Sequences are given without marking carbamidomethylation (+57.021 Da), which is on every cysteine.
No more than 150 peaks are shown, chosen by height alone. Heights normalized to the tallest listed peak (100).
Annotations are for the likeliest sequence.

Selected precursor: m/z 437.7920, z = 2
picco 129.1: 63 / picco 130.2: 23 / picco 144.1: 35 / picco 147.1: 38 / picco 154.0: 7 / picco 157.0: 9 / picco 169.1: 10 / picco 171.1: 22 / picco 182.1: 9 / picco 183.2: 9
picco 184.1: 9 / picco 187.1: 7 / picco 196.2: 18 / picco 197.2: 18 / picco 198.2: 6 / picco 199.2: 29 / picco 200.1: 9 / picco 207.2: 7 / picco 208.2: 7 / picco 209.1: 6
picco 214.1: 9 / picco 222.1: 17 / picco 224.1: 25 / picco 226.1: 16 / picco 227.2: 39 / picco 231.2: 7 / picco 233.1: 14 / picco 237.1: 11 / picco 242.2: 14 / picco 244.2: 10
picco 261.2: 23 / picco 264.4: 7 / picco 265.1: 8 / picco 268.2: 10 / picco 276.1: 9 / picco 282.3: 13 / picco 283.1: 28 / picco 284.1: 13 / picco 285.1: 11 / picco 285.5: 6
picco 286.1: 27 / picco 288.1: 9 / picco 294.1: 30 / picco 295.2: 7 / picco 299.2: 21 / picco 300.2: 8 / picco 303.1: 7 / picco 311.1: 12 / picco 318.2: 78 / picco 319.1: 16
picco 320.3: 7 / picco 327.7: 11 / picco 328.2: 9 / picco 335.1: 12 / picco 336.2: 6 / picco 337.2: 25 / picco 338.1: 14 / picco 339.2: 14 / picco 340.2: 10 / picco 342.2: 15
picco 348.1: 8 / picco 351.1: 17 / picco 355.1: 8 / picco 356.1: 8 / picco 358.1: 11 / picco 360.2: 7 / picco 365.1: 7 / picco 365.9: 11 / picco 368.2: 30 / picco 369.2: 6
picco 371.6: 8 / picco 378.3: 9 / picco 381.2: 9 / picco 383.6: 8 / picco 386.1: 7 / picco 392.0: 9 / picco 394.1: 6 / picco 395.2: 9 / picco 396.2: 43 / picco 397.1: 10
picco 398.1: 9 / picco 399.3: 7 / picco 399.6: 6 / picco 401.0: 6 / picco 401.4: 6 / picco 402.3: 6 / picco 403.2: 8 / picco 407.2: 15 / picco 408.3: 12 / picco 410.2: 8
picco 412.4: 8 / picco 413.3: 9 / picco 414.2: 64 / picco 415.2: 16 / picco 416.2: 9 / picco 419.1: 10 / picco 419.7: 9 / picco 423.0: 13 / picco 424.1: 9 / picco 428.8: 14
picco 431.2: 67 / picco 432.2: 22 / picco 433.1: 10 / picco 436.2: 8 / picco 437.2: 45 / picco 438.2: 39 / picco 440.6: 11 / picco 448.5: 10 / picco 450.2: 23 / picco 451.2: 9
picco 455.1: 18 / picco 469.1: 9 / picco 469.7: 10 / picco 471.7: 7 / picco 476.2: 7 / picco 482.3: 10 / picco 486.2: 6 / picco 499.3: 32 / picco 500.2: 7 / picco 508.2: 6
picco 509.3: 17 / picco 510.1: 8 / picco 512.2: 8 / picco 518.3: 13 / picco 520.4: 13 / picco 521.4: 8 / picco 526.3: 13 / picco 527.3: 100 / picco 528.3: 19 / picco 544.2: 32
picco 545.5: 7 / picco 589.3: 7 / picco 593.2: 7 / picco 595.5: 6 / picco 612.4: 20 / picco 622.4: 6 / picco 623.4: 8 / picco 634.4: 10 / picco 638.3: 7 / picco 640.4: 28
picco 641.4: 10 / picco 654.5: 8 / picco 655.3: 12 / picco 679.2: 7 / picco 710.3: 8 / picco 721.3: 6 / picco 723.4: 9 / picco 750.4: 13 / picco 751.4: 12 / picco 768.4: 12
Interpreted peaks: y1-18 = 129.1 | y1 = 147.1 | a2 = 214.1 | b2-18 = 224.1 | b2 = 242.2 | y2 = 294.1 | b3-18 = 337.2 | b3 = 355.1 | y3 = 407.2 | precursor-18(2+) = 428.8 | y4 = 520.4
Leading candidate: QLLILFK - 90%
Modifications: none | Elemental formula: C44H75N9O9 | Precursor mass error: +0.8 ppm | Bonds covered: 5 of 6 | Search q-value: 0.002 | Protein match: UDP-glucuronate decarboxylase (Tery_2478, Q111Y7) | Residues: 374-380 | Protein's organism: Trichodesmium erythraeum | Residues the ladder does not order: Q1-L2

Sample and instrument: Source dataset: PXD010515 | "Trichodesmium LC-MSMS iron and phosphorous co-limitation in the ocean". This one is from Trichodesmium erythraeum IMS101. Conditions of this sample: strain: IMS101. The digestion used trypsin. Mass spectrometer: Orbitrap Fusion. Fragments were measured at unit resolution, so match them within 0.5 m/z.